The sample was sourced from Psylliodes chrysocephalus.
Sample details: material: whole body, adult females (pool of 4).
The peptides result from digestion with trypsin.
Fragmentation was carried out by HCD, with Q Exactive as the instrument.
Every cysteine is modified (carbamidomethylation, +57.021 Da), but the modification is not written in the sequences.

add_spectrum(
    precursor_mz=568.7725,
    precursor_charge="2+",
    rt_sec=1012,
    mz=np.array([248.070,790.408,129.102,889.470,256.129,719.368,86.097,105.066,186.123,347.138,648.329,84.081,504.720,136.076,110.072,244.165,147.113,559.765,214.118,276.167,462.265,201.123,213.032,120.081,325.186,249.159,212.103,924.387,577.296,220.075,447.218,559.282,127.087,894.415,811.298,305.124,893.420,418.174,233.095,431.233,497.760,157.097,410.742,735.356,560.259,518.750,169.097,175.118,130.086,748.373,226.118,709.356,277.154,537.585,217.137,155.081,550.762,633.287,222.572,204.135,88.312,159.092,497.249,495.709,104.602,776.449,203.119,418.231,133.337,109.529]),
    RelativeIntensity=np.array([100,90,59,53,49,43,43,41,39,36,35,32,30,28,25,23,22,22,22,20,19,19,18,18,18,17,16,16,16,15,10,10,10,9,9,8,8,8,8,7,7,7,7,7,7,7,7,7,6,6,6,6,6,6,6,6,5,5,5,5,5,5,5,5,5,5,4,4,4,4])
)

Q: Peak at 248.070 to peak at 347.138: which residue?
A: The difference is 99.068, which corresponds to valine (V), residue mass 99.068.

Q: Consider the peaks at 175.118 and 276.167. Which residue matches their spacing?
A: The observed gap, 101.049, agrees with the residue mass of threonine (T), 101.048.

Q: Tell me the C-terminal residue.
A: The residue is arginine (R).

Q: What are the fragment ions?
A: 175.12: y1 +R, 276.17: y2 +T, 462.27: y4 +SV, 577.30: y5 +D, 648.33: y6 +A, 719.37: y7 +A, 790.41: y8 +A, 889.47: y9 +V, 248.07: b2 +SC, 347.14: b3 +V, 418.17: b4 +A, 560.26: b6 +AA, 559.28: y5-18, 220.08: a2, 559.77: precursor-18(2+), 214.12: int(AAA)

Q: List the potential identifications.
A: SCVAAADSVTR (secure)